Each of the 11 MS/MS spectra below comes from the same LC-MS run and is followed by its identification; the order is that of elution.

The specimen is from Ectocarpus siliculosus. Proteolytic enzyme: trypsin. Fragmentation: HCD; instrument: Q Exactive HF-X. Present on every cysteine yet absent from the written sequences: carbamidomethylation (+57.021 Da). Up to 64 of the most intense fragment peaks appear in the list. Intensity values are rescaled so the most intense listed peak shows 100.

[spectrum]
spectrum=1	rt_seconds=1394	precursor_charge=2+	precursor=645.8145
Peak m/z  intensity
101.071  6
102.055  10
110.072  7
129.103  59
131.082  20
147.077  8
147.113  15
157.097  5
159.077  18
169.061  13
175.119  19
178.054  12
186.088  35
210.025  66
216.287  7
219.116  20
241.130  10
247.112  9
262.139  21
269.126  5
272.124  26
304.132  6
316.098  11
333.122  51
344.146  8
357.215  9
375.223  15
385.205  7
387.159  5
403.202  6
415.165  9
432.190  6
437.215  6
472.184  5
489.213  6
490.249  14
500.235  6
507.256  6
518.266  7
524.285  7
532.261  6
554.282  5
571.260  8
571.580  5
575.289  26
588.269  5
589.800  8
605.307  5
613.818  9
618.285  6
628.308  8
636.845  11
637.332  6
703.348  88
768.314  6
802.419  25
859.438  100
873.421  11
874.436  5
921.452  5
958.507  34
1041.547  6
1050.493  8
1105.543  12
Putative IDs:
1. GQM[+15.9949]VGVGAGQQSR 99%
Organism: Ectocarpus siliculosus
Peak labels:
175.119	y1
518.266	y4
575.289	y5
703.348	y7
802.419	y8
859.438	y9
958.507	y10
1105.543	y11
186.088	b2
333.122	b3
432.190	b4
489.213	b5
1041.547	y11-CH4SO
169.061	b2-NH3
269.126	b3-CH4SO
316.098	b3-NH3
415.165	b4-NH3
472.184	b5-NH3
524.285	b6-CH4SO
571.260	b6-NH3
613.818	parent-CH4SO++
129.103	internal VG-CO
157.097	internal VG
219.116	internal M[+15.9949]V-CO
247.112	internal M[+15.9949]V
304.132	internal M[+15.9949]VG
403.202	internal M[+15.9949]VGV
101.071	Q immonium

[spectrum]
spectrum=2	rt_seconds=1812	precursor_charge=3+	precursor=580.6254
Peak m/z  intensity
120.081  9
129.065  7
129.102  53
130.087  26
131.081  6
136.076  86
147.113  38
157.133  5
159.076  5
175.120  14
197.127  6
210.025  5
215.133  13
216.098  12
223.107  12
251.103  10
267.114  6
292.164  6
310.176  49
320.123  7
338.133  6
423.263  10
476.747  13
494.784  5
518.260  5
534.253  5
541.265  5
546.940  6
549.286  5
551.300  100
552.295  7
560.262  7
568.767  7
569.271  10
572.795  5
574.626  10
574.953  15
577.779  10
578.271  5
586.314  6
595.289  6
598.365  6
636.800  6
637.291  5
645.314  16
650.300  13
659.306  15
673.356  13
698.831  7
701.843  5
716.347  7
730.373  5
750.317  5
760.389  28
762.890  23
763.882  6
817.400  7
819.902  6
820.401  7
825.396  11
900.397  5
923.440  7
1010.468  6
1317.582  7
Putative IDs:
1. TNKRTESYSSYIYK 99%
Organism: Ectocarpus siliculosus
Peak labels:
147.113	y1
310.176	y2
423.263	y3
586.314	y4
673.356	y5
760.389	y6
923.440	y7
1010.468	y8
698.831	y11++
762.890	y12++
819.902	y13++
546.940	y13+++
216.098	b2
730.373	b6
534.253	b9++
577.779	b10++
1317.582	b11
659.306	b11++
129.102	y1-H2O
130.087	y1-NH3
292.164	b5-H2O++
568.767	b10-H2O++
569.271	b10-NH3++
650.300	b11-H2O++
574.626	parent-H2O+++
574.953	parent-NH3+++
223.107	internal SY-CO
251.103	internal SY
320.123	internal SYS-H2O
338.133	internal SYS
136.076	Y immonium
820.401	y13++ iso1

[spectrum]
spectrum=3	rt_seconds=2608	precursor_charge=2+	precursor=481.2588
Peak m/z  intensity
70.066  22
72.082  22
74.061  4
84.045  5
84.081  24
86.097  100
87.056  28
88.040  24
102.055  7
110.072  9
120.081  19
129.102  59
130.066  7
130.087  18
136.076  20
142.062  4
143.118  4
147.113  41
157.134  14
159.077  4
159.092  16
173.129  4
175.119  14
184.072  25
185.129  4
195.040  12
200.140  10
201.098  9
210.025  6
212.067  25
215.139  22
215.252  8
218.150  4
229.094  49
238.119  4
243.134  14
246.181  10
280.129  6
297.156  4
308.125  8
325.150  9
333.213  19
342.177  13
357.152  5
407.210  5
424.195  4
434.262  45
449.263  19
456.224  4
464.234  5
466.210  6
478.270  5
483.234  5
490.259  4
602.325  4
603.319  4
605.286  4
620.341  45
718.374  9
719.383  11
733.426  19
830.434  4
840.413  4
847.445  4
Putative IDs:
1. NNLWTSVK 99%
Organism: Ectocarpus siliculosus
Peak labels:
147.113	y1
246.181	y2
333.213	y3
434.262	y4
620.341	y5
733.426	y6
229.094	b2
342.177	b3
129.102	y1-H2O
130.087	y1-NH3
602.325	y5-H2O
603.319	y5-NH3
830.434	y7-NH3
212.067	b2-NH3
325.150	b3-NH3
87.056	a1
201.098	a2
72.082	V immonium
74.061	T immonium
84.081	K-NH3 immonium
86.097	L/I immonium
159.092	W immonium

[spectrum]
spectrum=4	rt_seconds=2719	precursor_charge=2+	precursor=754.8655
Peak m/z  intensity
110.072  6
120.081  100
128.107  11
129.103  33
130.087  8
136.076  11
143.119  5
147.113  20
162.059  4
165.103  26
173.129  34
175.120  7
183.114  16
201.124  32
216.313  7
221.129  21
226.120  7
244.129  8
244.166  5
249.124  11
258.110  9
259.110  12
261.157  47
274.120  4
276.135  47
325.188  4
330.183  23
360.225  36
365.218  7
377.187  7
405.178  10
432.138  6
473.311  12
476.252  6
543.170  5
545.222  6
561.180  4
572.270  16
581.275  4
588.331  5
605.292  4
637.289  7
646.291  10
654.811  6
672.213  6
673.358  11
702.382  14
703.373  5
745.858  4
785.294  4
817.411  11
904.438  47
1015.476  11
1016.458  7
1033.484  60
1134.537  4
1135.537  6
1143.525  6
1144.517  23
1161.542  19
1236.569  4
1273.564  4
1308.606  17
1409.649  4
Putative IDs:
1. VTFQESDNDIVNK 99%
Organism: Ectocarpus siliculosus
Peak labels:
147.113	y1
261.157	y2
360.225	y3
473.311	y4
588.331	y5
702.382	y6
817.411	y7
904.438	y8
1033.484	y9
1161.542	y10
581.275	y10++
1308.606	y11
654.811	y11++
1409.649	y12
201.124	b2
476.252	b4
605.292	b5
129.103	y1-H2O
130.087	y1-NH3
244.129	y2-NH3
1015.476	y9-H2O
1016.458	y9-NH3
1143.525	y10-H2O
1144.517	y10-NH3
572.270	y10-H2O++
646.291	y11-NH3++
183.114	b2-H2O
330.183	b3-H2O
173.129	a2
745.858	parent-H2O++
221.129	internal TF-CO
249.124	internal TF
258.110	internal QE
276.135	internal FQ
405.178	internal FQE
432.138	internal SDND
120.081	F immonium

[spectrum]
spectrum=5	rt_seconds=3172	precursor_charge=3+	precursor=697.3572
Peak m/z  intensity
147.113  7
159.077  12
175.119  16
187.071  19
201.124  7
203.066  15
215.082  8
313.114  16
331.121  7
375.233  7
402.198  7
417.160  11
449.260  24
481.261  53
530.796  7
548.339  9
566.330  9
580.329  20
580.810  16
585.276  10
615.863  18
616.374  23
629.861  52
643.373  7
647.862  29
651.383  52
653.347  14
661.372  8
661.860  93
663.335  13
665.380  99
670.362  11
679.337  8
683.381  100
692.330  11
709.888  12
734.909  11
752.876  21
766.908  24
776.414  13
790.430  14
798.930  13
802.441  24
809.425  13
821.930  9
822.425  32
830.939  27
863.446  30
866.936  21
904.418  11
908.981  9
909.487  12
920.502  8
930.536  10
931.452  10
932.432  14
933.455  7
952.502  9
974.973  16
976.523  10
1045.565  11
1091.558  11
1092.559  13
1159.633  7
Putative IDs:
1. ADSGVQNLM[+15.9949]LDKGEGAITVR 99%
Organism: Ectocarpus siliculosus
Peak labels:
175.119	y1
375.233	y3
616.374	y6
802.441	y8
930.536	y9
1045.565	y10
653.347	y12++
709.888	y13++
766.908	y14++
830.939	y15++
908.981	y17++
952.502	y18++
187.071	b2
331.121	b4
734.909	y14-CH4SO++
821.930	y15-H2O++
822.425	y15-NH3++
920.502	y18-CH4SO++
313.114	b4-H2O
159.077	a2
909.487	y17++ iso1

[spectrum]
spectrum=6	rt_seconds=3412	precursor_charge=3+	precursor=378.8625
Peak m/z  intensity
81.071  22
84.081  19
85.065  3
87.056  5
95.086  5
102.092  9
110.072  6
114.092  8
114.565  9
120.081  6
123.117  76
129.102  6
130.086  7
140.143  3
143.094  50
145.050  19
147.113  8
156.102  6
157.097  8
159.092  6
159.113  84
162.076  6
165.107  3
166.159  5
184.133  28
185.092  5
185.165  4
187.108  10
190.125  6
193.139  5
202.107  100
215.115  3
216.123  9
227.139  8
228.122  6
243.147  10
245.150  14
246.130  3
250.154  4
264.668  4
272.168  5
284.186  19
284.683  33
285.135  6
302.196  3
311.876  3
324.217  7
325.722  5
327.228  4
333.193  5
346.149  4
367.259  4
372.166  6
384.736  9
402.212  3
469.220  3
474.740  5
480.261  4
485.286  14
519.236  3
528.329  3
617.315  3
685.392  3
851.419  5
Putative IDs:
1. SVPSFHFWK 99%
Organism: Ectocarpus siliculosus
Peak labels:
147.113	y1
333.193	y2
480.261	y3
617.315	y4
851.419	y6
474.740	y7++
187.108	b2
129.102	y1-H2O
130.086	y1-NH3
159.113	a2
84.081	K-NH3 immonium
110.072	H immonium
120.081	F immonium
159.092	W immonium

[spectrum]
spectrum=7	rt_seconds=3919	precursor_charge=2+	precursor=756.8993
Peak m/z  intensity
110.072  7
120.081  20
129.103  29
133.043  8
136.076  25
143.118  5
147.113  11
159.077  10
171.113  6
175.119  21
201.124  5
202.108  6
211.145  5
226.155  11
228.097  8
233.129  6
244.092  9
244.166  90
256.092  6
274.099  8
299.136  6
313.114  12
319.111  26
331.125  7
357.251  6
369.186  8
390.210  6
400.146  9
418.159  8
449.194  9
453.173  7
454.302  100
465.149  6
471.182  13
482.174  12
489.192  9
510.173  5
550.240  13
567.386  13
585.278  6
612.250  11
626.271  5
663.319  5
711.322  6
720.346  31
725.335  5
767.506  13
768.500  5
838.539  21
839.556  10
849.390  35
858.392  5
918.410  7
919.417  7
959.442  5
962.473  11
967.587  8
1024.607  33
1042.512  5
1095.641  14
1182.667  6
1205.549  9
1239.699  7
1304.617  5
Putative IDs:
1. GDTGSAGEASLIPLPK 99%
Organism: Ectocarpus siliculosus
Peak labels:
147.113	y1
244.166	y2
357.251	y3
454.302	y4
567.386	y5
767.506	y7
838.539	y8
967.587	y9
1024.607	y10
1095.641	y11
1182.667	y12
1239.699	y13
274.099	b3
331.125	b4
418.159	b5
489.192	b6
129.103	y1-H2O
226.155	y2-H2O
256.092	b3-H2O
313.114	b4-H2O
400.146	b5-H2O
471.182	b6-H2O
159.077	internal TG
201.124	internal SL
211.145	internal IP

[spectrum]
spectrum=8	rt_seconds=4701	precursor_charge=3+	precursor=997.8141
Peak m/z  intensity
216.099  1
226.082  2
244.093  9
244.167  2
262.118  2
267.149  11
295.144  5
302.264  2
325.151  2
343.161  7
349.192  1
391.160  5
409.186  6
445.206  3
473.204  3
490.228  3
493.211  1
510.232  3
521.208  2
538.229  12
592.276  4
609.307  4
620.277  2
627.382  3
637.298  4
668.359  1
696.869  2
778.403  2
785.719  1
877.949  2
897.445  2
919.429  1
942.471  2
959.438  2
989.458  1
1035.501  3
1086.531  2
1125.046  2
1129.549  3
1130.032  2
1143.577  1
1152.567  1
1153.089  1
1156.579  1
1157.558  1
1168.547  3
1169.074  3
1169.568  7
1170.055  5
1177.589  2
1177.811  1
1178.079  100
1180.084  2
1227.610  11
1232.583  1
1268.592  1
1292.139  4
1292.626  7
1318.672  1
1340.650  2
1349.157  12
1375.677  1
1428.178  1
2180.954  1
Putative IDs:
1. FFNEVPSTWEQAYGPPNLPEVERER 90%
Organism: Ectocarpus siliculosus
Peak labels:
668.359	y11++
696.869	y12++
778.403	y13++
877.949	y15++
942.471	y16++
1035.501	y17++
1129.549	y19++
1178.079	y20++
1227.610	y21++
1292.139	y22++
1349.157	y23++
295.144	b2
409.186	b3
538.229	b4
637.298	b5
897.445	y7-NH3
1318.672	y11-NH3
1169.074	y20-H2O++
1169.568	y20-NH3++
1340.650	y23-NH3++
521.208	b4-NH3
620.277	b5-NH3
267.149	a2
609.307	a5
216.099	internal NE-CO
226.082	internal NE-H2O
244.093	internal NE
262.118	internal FN
325.151	internal NEV-H2O
343.161	internal NEV
391.160	internal FNE

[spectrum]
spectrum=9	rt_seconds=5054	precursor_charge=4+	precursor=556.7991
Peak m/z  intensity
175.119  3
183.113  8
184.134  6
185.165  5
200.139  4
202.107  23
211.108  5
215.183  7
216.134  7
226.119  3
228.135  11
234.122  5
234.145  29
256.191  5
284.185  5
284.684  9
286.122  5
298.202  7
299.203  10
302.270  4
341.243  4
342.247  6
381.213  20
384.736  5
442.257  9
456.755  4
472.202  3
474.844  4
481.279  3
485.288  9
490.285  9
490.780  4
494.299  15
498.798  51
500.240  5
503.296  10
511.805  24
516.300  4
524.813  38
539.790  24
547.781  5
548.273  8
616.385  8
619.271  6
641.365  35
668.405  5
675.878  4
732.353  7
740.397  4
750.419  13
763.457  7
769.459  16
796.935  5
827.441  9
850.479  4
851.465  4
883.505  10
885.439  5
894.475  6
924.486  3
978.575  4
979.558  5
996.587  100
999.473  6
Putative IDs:
1. NFAADILEAGLGKLDAHALER 90%
Organism: Ectocarpus siliculosus
Peak labels:
175.119	y1
924.486	y8
675.878	y13++
740.397	y14++
796.935	y15++
234.122	a2

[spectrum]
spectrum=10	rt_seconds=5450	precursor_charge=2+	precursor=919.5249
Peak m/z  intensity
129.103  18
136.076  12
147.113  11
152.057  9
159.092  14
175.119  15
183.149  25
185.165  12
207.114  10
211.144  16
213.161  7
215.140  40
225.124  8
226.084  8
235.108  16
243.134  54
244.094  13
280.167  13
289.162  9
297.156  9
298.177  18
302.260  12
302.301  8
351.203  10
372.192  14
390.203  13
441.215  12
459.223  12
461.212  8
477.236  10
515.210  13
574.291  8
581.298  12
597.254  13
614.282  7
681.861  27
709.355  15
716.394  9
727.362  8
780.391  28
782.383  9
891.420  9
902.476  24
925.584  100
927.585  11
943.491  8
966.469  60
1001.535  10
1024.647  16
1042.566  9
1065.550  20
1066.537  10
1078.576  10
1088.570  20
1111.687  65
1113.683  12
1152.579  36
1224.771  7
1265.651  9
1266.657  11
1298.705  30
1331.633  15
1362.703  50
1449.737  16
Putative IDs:
1. LVGDDNISVPVTALVLGR 90%
Organism: Ectocarpus siliculosus
Peak labels:
175.119	y1
925.584	y9
1024.647	y10
1111.687	y11
1224.771	y12
213.161	b2
614.282	b6
727.362	b7
597.254	b6-NH3
709.355	b7-H2O
185.165	a2
280.167	internal PVT-H2O
298.177	internal PVT
Likely also present: ELFSPLSVWAQSM[+15.9949]SIK [z=2] - y1 147.113, b2 243.134, b3 390.203, b4 477.236, b5 574.291, y5 581.298, y7 780.391, y8 966.469, y9 1065.550, y10 1152.579, y13 1449.737

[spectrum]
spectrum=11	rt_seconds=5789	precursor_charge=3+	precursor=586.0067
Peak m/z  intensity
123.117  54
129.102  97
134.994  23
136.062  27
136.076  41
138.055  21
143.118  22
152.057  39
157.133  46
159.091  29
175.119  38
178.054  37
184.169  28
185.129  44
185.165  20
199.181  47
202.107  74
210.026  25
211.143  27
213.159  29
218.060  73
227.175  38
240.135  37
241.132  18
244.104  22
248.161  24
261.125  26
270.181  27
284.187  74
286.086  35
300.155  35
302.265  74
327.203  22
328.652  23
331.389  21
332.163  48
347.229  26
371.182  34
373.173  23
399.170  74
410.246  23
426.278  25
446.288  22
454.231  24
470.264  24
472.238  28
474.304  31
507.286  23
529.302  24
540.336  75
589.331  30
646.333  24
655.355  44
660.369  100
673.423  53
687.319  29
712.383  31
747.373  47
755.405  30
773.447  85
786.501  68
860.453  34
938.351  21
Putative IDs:
1. GCIVAADLAVLNLVVTK 90%
Organism: Ectocarpus siliculosus
Peak labels:
248.161	y2
347.229	y3
446.288	y4
673.423	y6
786.501	y7
218.060	b2
687.319	b7
129.102	y1-H2O